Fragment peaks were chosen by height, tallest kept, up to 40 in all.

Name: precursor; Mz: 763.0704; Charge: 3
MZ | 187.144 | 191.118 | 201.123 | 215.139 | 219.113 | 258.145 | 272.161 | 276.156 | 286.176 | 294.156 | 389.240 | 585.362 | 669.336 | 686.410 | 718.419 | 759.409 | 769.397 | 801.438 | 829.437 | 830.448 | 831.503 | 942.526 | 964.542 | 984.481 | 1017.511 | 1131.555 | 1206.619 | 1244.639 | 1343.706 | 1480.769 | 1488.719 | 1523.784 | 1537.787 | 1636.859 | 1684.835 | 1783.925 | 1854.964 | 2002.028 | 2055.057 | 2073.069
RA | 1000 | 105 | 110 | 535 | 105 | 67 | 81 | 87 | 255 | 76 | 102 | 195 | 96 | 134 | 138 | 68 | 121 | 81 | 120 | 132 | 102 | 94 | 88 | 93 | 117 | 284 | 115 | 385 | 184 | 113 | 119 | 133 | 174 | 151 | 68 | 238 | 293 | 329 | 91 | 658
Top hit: TLAFAFVGHVLNTDDTPVIEK
ID confidence: 0.99
Close rivals: none close
PTMs: none
Molecular formula: C105H163N25O32
Theoretical neutral mass: 2286.1896 Da
Mass error: -0.1 ppm
Share of listed intensity explained: 80%
Cleavages seen: 16 of 20
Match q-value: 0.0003
Protein: Partitioning protein REP1 (REP1, P03871)
Species: Saccharomyces cerevisiae
Precursor neutral mass: 2286.189 Da
Order not fixed by the main ion series: T1-L2, T13-D14, P17-V18, E20-K21
What each peak is: y2 (276.16); y3 (389.24); y5 (585.36); y6 (686.41); y7 (801.44); y9 (1017.51); y10 (1131.56); y11 (1244.64); y12 (1343.71); y13 (1480.77); y14 (1537.79); y14(2+) (769.40); y15 (1636.86); y16 (1783.93); y17 (1854.96); y18 (2002.03); y19 (2073.07); b2 (215.14); b3 (286.18); y2-H2O (258.15); y19-H2O (2055.06); b16-H2O (1684.84); a2 (187.14); AF-CO internal (191.12); AF internal (219.11); VGH internal (294.16)

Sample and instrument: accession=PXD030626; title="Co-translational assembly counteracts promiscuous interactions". The sample derives from Saccharomyces cerevisiae. Sample details: material: affinity pull-down eluate. Protease: trypsin. The mass spectrometer used for acquisition was Orbitrap Fusion Lumos. Multiply charged fragments may be listed at their singly charged m/z, since the data were charge-deconvoluted.